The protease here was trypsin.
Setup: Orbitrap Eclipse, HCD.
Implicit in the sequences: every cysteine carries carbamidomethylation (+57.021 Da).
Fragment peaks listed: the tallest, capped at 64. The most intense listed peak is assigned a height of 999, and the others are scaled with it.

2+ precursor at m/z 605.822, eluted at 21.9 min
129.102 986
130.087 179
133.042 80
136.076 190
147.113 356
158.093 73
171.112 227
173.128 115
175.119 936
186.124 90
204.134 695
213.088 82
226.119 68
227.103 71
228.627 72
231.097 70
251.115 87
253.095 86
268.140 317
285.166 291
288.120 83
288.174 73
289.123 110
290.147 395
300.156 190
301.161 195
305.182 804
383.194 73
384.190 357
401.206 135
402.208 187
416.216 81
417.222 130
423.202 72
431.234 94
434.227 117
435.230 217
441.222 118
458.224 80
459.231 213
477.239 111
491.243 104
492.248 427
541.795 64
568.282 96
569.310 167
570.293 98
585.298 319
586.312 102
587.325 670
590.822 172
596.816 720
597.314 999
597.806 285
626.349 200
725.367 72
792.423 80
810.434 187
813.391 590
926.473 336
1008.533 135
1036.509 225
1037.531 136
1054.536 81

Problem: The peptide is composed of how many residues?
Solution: 10 residues long.

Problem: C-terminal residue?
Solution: R (arginine).

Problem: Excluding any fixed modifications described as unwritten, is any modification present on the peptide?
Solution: No.

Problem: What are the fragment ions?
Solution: y1+ +R at 175.119, y5+ at 585.298, y7+ +PM at 813.391, y8+ +L at 926.473, y9++ +R at 541.795, b2+ +QR at 285.166, b5+ +LPM at 626.349, b7+ +PS at 810.434, y1-NH3+ at 158.093, y3-NH3+ at 384.190, b2-NH3+ at 268.140, b7-H2O+ at 792.423, precursor-H2O++ at 596.816, precursor-NH3++ at 597.314

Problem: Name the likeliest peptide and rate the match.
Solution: {"QRLPMPSPER": 0.99}

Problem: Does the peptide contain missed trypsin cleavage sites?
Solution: Missed after R2; count 1.